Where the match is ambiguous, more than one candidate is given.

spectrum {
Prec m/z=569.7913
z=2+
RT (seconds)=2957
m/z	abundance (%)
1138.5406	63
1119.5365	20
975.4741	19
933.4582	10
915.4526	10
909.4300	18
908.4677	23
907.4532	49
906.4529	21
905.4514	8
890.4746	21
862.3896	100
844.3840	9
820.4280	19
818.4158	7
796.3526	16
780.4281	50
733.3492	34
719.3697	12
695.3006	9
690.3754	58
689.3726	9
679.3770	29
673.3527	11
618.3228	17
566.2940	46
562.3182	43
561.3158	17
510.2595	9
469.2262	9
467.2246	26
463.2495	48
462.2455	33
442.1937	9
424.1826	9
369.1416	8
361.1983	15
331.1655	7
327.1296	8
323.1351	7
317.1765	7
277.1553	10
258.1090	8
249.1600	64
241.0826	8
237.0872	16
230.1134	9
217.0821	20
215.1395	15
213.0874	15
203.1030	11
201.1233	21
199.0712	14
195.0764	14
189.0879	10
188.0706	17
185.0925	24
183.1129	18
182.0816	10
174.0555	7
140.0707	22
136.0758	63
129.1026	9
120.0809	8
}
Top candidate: ETQTLVREY
Certainty: very strong, 99%
Not ruled out: none
PTMs: none
Elemental formula: C49H79N13O18
Theoretical neutral mass: 1137.5666 Da
Precursor mass error: +1.3 ppm
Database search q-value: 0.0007
Protein's organism: Homo sapiens
Measured neutral mass: 1137.568 Da
Residues whose order the peaks leave open: E1-Q3, R7-E8
Assigned peaks: 136.0758 is imm(Y) | 780.4281 is y6 | 566.2940 is y4 | 679.3770 is y5 | 467.2246 is y3 | 890.4746 is y7-H2O | 213.0874 is b2-H2O | 203.1030 is a2 | 182.0816 is y1 | 442.1937 is b4-H2O | 331.1655 is a3
Looks chimeric with: ETSEQVTRW [z=2] - 361.1983 is y2 | 462.2455 is y3 | 561.3158 is y4 | 689.3726 is y5 | 818.4158 is y6 | 905.4514 is y7

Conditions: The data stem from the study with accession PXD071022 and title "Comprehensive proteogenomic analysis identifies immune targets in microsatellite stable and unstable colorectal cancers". Biological source: Homo sapiens. Experimental condition: material: primary tumor tissue (large intestine); clinical group: colorectal adenocarcinoma; extract: HLA class I peptides (W6/32 immunoprecipitation). Sample preparation did not include digestion with a protease. The spectra were recorded on Orbitrap Ascend.